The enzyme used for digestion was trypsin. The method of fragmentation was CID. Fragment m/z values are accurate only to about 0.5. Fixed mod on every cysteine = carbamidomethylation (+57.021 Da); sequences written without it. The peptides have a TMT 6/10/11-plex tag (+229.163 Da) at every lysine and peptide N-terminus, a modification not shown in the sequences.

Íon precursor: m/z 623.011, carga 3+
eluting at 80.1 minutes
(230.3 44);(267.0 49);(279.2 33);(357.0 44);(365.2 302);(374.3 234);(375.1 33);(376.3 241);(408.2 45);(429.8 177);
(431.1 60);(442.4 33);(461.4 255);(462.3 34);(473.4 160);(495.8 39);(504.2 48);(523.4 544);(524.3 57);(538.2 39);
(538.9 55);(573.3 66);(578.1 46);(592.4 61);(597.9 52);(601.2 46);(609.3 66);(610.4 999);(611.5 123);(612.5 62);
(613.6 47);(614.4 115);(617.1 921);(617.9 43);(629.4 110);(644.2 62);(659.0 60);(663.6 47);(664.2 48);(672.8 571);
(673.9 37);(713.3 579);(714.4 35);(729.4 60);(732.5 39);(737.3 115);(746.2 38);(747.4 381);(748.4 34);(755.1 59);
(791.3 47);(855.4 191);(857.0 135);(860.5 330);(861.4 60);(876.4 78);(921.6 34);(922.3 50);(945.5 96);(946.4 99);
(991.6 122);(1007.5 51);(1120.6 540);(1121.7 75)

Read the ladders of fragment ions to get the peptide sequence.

Precursor m/z 623.011, charge 3+, neutral mass 1866.011 Da.

y-ion ladder, read starting at the C-terminus, from H2O plus a proton (19.018):
y1 376.3: +357.3 = K(+229.16)
y2 523.4: +147.1 = F
y3 610.4: +87.0 = S
y4 747.4: +137.0 = H
y5 876.4: +129.0 = E
y6 1007.5: +131.1 = M
Going from the last y ion to the whole peptide (MH+): 859.5 = an open gap

b series read N-terminus first; origin at a proton (1.007):
b ion 614.4: +613.4 = an open gap
b ion 713.3: +98.9 = V
b ion 860.5: +147.2 = F
b ion 991.6: +131.1 = M
b ion 1120.6: +129.0 = E

That gives <613.4>VFMEHSFK; these steps do not settle the rest.

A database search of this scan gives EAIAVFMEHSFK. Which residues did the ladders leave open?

[TMT6plex]-EAIA accounts for the 613.4 gap (calc. 613.364).
The peptide's calculated mass is 1866.012 Da.

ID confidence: 0.99
Explained peaks: 374.3 is y4++, 376.3 is y1, 523.4 is y2, 524.3 is y2 M+1, 592.4 is y3-H2O, 610.4 is y3, 611.5 is y3 M+1, 614.4 is b4, 617.1 is prec-H2O+++, 629.4 is b9++, 672.8 is b10++, 713.3 is b5, 714.4 is b5 M+1, 729.4 is y4-H2O, 737.3 is b11-H2O++, 747.4 is y4, 748.4 is y4 M+1, 755.1 is y11++, 860.5 is b6, 861.4 is b6 M+1, 876.4 is y5, 991.6 is b7, 1007.5 is y6, 1120.6 is b8, 1121.7 is b8 M+1